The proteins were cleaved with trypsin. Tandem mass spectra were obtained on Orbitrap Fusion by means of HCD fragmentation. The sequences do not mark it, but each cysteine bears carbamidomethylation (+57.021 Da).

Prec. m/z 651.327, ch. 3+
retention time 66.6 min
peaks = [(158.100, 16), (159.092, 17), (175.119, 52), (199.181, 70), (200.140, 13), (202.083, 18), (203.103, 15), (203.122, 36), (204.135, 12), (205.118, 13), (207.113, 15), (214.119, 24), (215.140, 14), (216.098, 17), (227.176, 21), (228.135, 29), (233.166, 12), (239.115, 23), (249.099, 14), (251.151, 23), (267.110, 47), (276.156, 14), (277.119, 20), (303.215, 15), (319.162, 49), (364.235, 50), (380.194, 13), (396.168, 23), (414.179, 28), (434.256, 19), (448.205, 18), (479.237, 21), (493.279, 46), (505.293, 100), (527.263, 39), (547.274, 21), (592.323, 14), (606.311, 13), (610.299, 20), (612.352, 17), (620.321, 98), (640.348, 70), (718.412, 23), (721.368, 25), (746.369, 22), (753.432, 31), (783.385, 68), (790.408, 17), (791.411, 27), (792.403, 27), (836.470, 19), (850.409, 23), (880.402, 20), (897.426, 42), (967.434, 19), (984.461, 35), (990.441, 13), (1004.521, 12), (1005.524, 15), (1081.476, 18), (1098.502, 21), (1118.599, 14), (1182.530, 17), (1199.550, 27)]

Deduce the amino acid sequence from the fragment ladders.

The precursor appears at m/z 651.327 with charge 3+; its neutral mass is 1950.959 Da.

The y ladder begins at 19.018 (water plus a proton) and is read from the C-terminus:
y1 175.119: +156.101 = R
y2 303.215: +128.096 = K
y3 434.256: +131.041 = M
y4 505.293: +71.037 = A
y5 620.321: +115.028 = D
y6 783.385: +163.064 = Y
y7 897.426: +114.041 = N
y8 984.461: +87.035 = S
y9 1098.502: +114.041 = N
y10 1199.550: +101.048 = T
Gap from the last y ion to MH+: 752.42 = a gap (residues unknown)

b ions, from the N-terminus, starting at a proton (1.007):
b2 227.176: +226.169 = perhaps L/I + L/I
b3 364.235: +137.059 = H
b4 493.279: +129.044 = E
b5 640.348: +147.069 = F
b6 753.432: +113.084 = L/I

These singly charged ions give only part of the sequence: [226.169 Da]HEFLTNSNYDAMKR. Any L could be I.

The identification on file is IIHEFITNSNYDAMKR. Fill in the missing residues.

The gap of 226.169 is II, calculated 226.168.
Total: 1950.962 Da calculated, 1950.959 Da from the precursor.

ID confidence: confident
What each peak is:
mz,ion
505.293,y4
620.321,y5
199.181,a2
640.348,b5
783.385,y6
175.119,y1
364.235,b3
267.110,int HE
493.279,b4
897.426,y7
527.263,int IHEF
984.461,y8
753.432,b6
414.179,int HEF
1199.550,y10
251.151,int IH
239.115,int HE-28
396.168,int HEF-18
1098.502,y9
227.176,b2
880.402,y7-17
277.119,int EF
434.256,y3
836.470,b7-18
967.434,y8-17
1081.476,y9-17
202.083,int NS
1182.530,y10-17
612.352,a5
216.098,int TN
303.215,y2
249.099,int HE-18
215.140,int IT
380.194,int IHE